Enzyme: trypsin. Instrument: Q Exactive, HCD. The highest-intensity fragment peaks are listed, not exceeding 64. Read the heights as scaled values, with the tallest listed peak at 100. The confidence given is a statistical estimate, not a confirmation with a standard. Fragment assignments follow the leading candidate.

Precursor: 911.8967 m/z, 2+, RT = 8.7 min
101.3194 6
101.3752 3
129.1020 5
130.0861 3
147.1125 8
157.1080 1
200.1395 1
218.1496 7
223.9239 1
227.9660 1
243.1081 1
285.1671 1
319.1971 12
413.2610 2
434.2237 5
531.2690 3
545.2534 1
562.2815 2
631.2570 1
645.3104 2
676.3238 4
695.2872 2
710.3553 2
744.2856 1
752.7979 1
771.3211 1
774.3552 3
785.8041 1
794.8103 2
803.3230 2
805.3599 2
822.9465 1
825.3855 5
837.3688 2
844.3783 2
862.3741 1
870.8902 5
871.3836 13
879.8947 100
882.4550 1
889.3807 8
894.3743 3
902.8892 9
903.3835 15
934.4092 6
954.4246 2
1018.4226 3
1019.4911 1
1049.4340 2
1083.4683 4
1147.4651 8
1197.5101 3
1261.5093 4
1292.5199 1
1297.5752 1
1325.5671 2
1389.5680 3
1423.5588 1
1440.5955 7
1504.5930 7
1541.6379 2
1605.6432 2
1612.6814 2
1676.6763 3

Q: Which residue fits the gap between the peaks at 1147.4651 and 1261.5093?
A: The separation is 114.0442, consistent with asparagine (N) at residue mass 114.0429.

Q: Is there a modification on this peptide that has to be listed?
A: Yes, list oxidation on M3.

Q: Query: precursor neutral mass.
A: From (m/z − 1.00728) × 2 we get 1821.779 Da.

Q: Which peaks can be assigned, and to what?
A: y1 +K (147.11), y2 +A (218.15), y3 +T (319.20), y4 +D (434.22), y5 +Q (562.28), y6 +N (676.32), y7 +E (805.36), y8 +E (934.41), y9 +D (1049.43), y11 +NE (1292.52), b2 +RQ (285.17), b4 +M(+15.99)V (531.27), b5 +N (645.31), b6 +E (774.36), b7 +D (889.38), b8 +E (1018.42), b9 +E (1147.47), b10 +N (1261.51), b10++ (631.26), b11 +Q (1389.57), b11++ (695.29), b12 +D (1504.59), b12++ (752.80), b13 +T (1605.64), b13++ (803.32), b14 +A (1676.68), y1-H2O (129.10), y1-NH3 (130.09), y2-H2O (200.14), y5-NH3 (545.25), b6-CH4SO (710.36), b7-CH4SO (825.39), b8-CH4SO (954.42), b9-CH4SO (1083.47), b10-CH4SO (1197.51), b11-CH4SO (1325.57), b12-CH4SO (1440.60), b12-NH3++ (744.29), b13-CH4SO (1541.64), b13-NH3++ (794.81), b14-CH4SO (1612.68), p-CH4SO++ (879.89), p-H2O++ (902.89), p-NH3++ (903.38), internal-NQ (243.11)

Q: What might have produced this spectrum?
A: RQM(+15.99)VNEDEENQDTAK
Estimated confidence: 0.99
Close rivals: none

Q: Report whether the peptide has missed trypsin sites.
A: 1 in total, after R1.

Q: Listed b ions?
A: b2, b4, b5, b6, b7, b8, b9, b10, b11, b12, b13 and b14.

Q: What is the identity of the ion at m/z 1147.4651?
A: The ion b9 gives the peak at m/z 1147.4651; it corresponds to the first 9 residues (RQMVNEDEE), charge 1+.